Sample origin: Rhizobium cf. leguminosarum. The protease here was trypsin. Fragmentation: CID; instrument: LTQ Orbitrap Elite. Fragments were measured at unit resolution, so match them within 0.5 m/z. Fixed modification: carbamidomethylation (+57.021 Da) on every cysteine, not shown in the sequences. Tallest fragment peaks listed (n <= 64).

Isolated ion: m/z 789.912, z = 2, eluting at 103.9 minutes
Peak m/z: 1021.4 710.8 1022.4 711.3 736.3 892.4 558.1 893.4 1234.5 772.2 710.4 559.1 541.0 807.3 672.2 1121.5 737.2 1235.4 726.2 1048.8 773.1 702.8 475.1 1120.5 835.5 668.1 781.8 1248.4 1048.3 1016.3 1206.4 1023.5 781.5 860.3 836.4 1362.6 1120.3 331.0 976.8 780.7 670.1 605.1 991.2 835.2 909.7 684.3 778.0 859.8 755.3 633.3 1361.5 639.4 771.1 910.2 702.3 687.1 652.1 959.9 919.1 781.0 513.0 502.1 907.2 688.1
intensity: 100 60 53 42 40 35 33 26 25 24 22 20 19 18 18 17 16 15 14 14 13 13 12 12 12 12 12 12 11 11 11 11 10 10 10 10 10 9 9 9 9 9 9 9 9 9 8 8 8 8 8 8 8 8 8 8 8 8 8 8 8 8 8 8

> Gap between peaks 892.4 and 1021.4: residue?
The interval measures 129.0 and matches glutamate (E), residue mass 129.0.

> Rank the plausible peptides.
SAWNVEGYLDILAK - 99%

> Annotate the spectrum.
331.0 y3; 502.1 y9-H2O²⁺; 541.0 b5-NH3; 558.1 b5; 670.1 b6-NH3; 672.2 y6; 687.1 b6; 710.8 y12²⁺; 726.2 b7-H2O; 780.7 p-H2O²⁺; 835.5 y7; 892.4 y8; 893.4 y8+i; 907.2 b8; 1021.4 y9; 1022.4 y9+i; 1120.5 y10; 1234.5 y11; 1235.4 y11+i; 1248.4 b11; 1361.5 b12

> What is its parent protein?
Triosephosphate isomerase (A4U53_16135, A0A179BX44, Rhizobium leguminosarum), residues 238 to 251; it is shared, with other genes numbering 10.

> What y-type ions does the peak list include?
y3, y6, y7, y8, y9, y10, y11 and y12.